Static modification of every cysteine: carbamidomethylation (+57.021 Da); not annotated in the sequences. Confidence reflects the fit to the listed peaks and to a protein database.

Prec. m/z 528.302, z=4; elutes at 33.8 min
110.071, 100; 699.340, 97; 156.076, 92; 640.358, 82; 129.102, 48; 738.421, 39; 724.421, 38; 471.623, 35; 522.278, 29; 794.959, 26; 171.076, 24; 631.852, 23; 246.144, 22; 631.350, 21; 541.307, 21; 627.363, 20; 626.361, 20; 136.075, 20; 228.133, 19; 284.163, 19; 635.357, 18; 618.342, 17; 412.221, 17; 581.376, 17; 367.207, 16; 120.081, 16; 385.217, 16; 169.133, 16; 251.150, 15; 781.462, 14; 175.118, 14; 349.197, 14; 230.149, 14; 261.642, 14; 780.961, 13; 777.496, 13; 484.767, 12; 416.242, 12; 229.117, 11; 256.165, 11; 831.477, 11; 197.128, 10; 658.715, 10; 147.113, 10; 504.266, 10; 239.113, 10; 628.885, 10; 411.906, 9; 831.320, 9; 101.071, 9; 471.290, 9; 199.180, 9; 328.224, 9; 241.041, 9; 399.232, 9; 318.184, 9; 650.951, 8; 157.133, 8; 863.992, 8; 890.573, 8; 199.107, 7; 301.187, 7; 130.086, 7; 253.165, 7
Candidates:
* LERGQDIRIPTPVIHTKH [firm]
Mods: none
Elemental formula: C93H156N30O26
Theoretical neutral mass: 2109.1807 Da
Intensity explained: 60%
Bond coverage: 9 of 17
Source protein: Creatine kinase U-type, mitochondrial (CKMT1A, P12532)
Residues the ladder does not order: L1-R3, G4-D6, I7-R8, P10-T11, P12-V13, T16-K17
Fragment annotation:
- y1, 156.08
- y3, 385.22
- y4, 522.28
- y4++, 261.64
- y5, 635.36
- y5++, 318.18
- y7, 831.48
- y7++, 416.24
- y12+++, 471.29
- b3, 399.23
- b6, 699.34
- b8++, 484.77
- b9++, 541.31
- b11++, 640.36
- b13++, 738.42
- b14++, 794.96
- y3-H2O, 367.21
- y4-H2O, 504.27
- y5-NH3, 618.34
- b11-H2O++, 631.35
- b11-NH3++, 631.85
- internal PV-CO, 169.13
- internal PV, 197.13
- internal PT, 199.11
- internal DI, 229.12
- internal TK, 230.15
- internal HT, 239.11
- internal IH, 251.15
- Imm-Q, 101.07
- Imm-H, 110.07

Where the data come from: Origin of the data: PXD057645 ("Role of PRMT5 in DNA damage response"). The origin of the sample is Homo sapiens. Digestion: trypsin. Fragmentation by HCD; spectra measured on Orbitrap Exploris 240.